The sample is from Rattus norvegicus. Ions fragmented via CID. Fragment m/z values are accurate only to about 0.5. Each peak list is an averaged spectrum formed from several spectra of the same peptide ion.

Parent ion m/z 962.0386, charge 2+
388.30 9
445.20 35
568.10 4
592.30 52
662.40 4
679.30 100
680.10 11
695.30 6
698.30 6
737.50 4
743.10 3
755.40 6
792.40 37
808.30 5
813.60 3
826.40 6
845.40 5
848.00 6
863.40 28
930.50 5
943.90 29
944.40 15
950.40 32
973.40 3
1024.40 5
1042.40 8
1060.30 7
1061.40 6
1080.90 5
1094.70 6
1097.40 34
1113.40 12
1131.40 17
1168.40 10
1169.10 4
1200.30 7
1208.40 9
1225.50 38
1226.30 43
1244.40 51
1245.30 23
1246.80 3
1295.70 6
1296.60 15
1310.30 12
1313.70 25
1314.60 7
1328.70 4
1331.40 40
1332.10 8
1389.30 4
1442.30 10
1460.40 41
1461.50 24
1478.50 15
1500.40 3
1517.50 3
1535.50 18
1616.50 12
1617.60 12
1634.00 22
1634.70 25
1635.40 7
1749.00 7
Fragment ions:
388.30: y3
445.20: y4
592.30: y5
679.30: y6
792.40: y7
863.40: y8
950.40: y9
1097.40: y10
1168.40: y11
1225.50: y12
1296.60: y13
698.30: b7
755.40: b8
826.40: b9
973.40: b10
1060.30: b11
1131.40: b12
1244.40: b13
1331.40: b14
1478.50: b15
1535.50: b16
1634.70: b17
1749.00: b18
662.40: y6-NH3
845.40: y8-H2O
1208.40: y12-NH3
737.50: b8-H2O
808.30: b9-H2O
1042.40: b11-H2O
1113.40: b12-H2O
1313.70: b14-H2O
1245.30: b13 13C
1314.60: b14-H2O 13C
Matches:
1. ITVVTLAGAFSALSFGVNR - 0.99
Backbone bonds with an ion: 13 of 18